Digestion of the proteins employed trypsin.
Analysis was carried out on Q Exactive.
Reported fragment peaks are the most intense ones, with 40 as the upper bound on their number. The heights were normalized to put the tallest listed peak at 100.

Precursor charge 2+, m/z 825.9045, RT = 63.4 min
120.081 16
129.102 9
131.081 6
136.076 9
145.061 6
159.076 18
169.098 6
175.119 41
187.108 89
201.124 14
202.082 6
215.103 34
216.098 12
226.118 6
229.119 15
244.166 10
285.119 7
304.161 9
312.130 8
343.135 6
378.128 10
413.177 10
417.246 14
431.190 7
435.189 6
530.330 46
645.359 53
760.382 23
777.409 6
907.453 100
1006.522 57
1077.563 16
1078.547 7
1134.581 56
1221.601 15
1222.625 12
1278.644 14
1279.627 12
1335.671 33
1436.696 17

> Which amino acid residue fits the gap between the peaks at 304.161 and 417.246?
The residue matching the gap of 113.085 is leucine or isoleucine (L/I), residue mass 113.084.

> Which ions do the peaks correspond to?
* 120.081 = F immonium
* 131.081 = internal TG-28
* 145.061 = internal GS
* 159.076 = internal TG
* 175.119 = y1
* 187.108 = a2
* 201.124 = internal VT
* 202.082 = internal GGS
* 215.103 = b2
* 216.098 = internal TGG
* 229.119 = internal DI
* 304.161 = y2
* 378.128 = internal FDD
* 417.246 = y3
* 530.330 = y4
* 645.359 = y5
* 760.382 = y6
* 907.453 = y7
* 1006.522 = y8
* 1077.563 = y9
* 1134.581 = y10
* 1221.601 = y11
* 1278.644 = y12
* 1335.671 = y13
* 1436.696 = y14

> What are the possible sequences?
DVTGGSGAVFDDIIER - very high

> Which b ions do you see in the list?
b2.

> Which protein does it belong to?
AFP-like domain-containing protein (HMPREF9195_00789, A0AA87TF72, Treponema medium), residues 362 to 377.